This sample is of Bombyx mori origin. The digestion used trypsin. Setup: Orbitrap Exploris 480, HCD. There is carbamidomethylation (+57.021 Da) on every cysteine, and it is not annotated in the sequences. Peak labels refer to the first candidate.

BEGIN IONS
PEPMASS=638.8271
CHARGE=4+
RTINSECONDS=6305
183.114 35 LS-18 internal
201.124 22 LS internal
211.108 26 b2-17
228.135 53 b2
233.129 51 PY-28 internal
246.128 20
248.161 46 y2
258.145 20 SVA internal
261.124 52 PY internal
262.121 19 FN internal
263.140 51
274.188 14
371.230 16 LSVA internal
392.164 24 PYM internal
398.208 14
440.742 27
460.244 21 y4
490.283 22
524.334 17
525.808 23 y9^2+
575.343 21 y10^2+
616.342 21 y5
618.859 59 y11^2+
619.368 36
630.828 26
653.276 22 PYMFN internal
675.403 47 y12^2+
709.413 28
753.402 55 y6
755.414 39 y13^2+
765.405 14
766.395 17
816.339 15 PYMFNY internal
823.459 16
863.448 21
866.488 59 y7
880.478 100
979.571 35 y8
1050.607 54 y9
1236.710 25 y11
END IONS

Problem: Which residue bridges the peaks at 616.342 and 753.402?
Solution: Measured gap 137.060 versus residue mass 137.059: a match to histidine (H).

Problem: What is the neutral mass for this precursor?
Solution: From (m/z − 1.00728) × 4 we get 2551.279 Da.

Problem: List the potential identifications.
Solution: INPYMFNYCLSVAILHRPDTK
Certainty: 99%
Other possibilities: none in contention

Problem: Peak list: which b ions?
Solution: b2.